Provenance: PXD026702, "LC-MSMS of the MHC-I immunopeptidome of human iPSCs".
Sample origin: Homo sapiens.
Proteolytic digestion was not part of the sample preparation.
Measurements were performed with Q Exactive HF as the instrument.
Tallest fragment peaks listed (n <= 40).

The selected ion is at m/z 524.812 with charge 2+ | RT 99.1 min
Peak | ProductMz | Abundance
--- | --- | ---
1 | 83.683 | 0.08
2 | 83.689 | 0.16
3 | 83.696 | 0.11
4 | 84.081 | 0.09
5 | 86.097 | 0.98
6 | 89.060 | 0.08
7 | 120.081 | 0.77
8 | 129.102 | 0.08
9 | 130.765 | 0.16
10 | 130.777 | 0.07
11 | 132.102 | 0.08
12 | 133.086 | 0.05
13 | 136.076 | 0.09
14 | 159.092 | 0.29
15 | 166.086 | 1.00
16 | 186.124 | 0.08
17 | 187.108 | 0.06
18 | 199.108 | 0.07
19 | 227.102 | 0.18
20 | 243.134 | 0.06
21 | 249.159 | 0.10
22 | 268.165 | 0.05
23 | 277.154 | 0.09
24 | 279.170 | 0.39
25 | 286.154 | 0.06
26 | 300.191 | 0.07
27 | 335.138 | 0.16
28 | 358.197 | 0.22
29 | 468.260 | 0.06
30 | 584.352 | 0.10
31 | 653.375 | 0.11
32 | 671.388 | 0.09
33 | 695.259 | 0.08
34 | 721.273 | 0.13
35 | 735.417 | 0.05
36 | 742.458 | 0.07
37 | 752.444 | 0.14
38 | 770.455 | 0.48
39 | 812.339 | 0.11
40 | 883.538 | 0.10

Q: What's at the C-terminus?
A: Phenylalanine [F].

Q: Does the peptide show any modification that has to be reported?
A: Nope.

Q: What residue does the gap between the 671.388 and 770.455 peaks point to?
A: Measured gap 99.067 versus residue mass 99.068: a match to valine (V).

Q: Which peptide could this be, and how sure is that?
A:
- GKVWLSVLF (confident)

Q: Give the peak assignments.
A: K-NH3 immonium 84.081 | L/I immonium 86.097 | F immonium 120.081 | W immonium 159.092 | y(1) 166.086 | b(2) 186.124 | int SV 187.108 | b(3)-NH3 268.165 | y(2) 279.170 | int VW 286.154 | int LSV 300.191 | b(5) 584.352 | b(6)-H2O 653.375 | b(6) 671.388 | a(7) 742.458 | b(7)-H2O 752.444 | b(7) 770.455 | b(8) 883.538

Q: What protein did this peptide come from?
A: Gap junction alpha-1 protein (GJA1, P17302), residues 22 to 30.

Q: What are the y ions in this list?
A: y1 and y2.